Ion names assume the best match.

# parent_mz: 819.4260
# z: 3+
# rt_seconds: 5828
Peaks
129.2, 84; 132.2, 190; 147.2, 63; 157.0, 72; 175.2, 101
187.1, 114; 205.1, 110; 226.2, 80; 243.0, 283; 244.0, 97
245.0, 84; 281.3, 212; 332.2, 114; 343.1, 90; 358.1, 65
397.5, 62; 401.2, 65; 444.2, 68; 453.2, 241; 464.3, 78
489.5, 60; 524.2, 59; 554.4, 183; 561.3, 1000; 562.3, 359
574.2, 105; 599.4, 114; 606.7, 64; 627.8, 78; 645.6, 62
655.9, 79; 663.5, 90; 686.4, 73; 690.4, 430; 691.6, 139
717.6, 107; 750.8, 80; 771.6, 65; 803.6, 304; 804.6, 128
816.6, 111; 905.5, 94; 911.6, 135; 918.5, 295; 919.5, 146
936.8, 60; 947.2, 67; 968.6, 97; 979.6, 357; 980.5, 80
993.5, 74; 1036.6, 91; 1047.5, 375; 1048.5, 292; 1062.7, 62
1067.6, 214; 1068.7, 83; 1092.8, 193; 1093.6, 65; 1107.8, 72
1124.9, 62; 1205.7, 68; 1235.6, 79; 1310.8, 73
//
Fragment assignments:
- 175.2: y1 +R
- 464.3: y4 +FAA
- 561.3: y5 +P
- 281.3: y5²⁺
- 690.4: y6 +E
- 803.6: y7 +L
- 918.5: y8 +D
- 1047.5: y9 +E
- 524.2: y9²⁺
- 205.1: b2 +FG
- 911.6: b8
- 968.6: b9 +G
- 1067.6: b10 +V
- 1310.8: b13 +GEG
- 655.9: b13²⁺
- 686.4: y13-H2O²⁺
- 187.1: b2-H2O
- 1235.6: b12-H2O
- 562.3: y5 13C
- 691.6: y6 13C
- 804.6: y7 13C
- 919.5: y8 13C
- 1048.5: y9 13C
- 1068.7: b10 13C
Candidates:
#1 FGLPVHFIGVGEGVEDLEPFAAR - high, 99%
Monoisotopic mass: 2455.2536 Da
Mass error: +1.0 ppm
Matched intensity: 55%
Bond coverage: 12 of 22
Protein: Signal recognition particle receptor FtsY (ftsY, A0AAX3W9C2)
Residues: 454-476
Organism: Methylorubrum extorquens
Precursor neutral mass: 2455.256 Da

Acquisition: The origin of the sample is Methylorubrum extorquens PA1. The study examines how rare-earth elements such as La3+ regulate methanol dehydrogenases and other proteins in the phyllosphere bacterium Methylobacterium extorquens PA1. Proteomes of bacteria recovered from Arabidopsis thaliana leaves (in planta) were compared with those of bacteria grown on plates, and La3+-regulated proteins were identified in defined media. The sample: strain: PA1; material: bacterial cells. Peptides were generated by digestion with trypsin. Instrument: Orbitrap Fusion; fragmentation: HCD. MS2 resolution: low (0.5 m/z tolerance).